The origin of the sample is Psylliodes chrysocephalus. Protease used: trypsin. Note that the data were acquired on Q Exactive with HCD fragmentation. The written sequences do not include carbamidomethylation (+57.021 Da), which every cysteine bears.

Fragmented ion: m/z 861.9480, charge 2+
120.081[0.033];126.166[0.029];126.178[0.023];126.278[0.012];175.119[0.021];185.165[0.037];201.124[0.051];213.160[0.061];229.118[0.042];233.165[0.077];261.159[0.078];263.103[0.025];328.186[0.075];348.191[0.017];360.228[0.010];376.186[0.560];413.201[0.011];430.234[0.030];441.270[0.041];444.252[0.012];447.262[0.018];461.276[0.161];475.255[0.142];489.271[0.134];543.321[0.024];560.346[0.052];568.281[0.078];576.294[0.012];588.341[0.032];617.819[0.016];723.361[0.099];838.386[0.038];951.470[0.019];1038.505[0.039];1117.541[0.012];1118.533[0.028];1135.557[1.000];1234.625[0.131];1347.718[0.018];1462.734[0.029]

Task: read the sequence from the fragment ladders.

The precursor is at m/z 861.9480, its charge is 2+, and its neutral mass is 1721.881 Da.

y series | from C-terminus | start H2O + H+ (19.018):
y1 175.119: +156.101 = R
y 576.294: +401.175 = a gap that this step does not resolve
y 723.361: +147.067 = F
y 838.386: +115.025 = D
y 951.470: +113.084 = L/I
y 1038.505: +87.035 = S
y 1135.557: +97.052 = P
y 1234.625: +99.068 = V
y 1347.718: +113.093 = L/I
y 1462.734: +115.016 = D
How far from the last y ion to MH+? 260.15 = a mass that would fit F + L/I

b ladder, read from the N-terminal end, beginning with a proton (1.007):
b2 261.159: +260.152 = a mass that would fit F + L/I
b3 376.186: +115.027 = D
b4 489.271: +113.085 = L/I
b5 588.341: +99.070 = V

Result: [gap 260.152]DLVPSLDF[gap 401.175]R, incomplete where a mass is shown. I and L are not distinguished.

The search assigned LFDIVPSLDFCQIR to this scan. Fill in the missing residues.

Gap 260.152 -> LF (260.152)
Gap 401.175 -> C[Carbamidomethyl]QI (401.173)
Peptide mass: 1721.881 Da (calculated).

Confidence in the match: 99%
Annotated peaks:
imm(F)	120.081
y1	175.119
int IV-CO	185.165
int SL	201.124
int IV	213.160
int DI	229.118
a2	233.165
b2	261.159
int FD	263.103
int DIV	328.186
a3	348.191
b3	376.186
int PSLD	413.201
a4	461.276
int FDIV	475.255
b4	489.271
a5	560.346
y9^2+	568.281
y4	576.294
b5	588.341
y10^2+	617.819
y5	723.361
y6	838.386
y7	951.470
y8	1038.505
y9-H2O	1117.541
y9-NH3	1118.533
y9	1135.557
y10	1234.625
y11	1347.718
y12	1462.734